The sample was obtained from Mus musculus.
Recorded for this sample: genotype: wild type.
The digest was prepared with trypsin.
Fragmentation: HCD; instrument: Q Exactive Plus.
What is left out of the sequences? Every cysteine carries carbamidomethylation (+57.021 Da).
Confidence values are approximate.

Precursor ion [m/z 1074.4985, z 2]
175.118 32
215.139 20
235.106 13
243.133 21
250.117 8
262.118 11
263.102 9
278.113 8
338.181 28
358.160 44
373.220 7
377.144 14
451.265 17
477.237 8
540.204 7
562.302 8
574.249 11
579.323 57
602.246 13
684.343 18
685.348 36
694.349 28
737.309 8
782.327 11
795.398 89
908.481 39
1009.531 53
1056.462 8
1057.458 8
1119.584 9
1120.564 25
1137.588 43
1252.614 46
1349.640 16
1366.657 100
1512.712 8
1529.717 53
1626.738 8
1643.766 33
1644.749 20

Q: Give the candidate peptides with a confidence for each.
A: LEDFNYNN[Deamidated]QTITDQIYR
Certainty: confident
Alternatives: nothing close

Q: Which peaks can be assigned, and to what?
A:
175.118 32 y1
215.139 20 a2
235.106 13 internal DF-CO
243.133 21 b2
250.117 8 internal NY-CO
262.118 11 internal FN
263.102 9 internal DF
278.113 8 internal NY
338.181 28 y2
358.160 44 b3
373.220 7 none
377.144 14 internal DFN
451.265 17 y3
477.237 8 none
540.204 7 internal DFNY
562.302 8 y4-NH3
574.249 11 none
579.323 57 y4
602.246 13 b5-NH3
684.343 18 none
685.348 36 none
694.349 28 y5
737.309 8 none
782.327 11 b6
795.398 89 y6
908.481 39 y7
1009.531 53 y8
1056.462 8 none
1057.458 8 none
1119.584 9 y9-H2O
1120.564 25 y9-NH3
1137.588 43 y9
1252.614 46 y10
1349.640 16 y11-NH3
1366.657 100 y11
1512.712 8 none
1529.717 53 y12
1626.738 8 y13-NH3
1643.766 33 y13
1644.749 20 none

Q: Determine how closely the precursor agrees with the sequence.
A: The error is +0.8 ppm, given a calculated m/z of 1074.4976.

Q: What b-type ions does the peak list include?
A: b2, b3 and b6.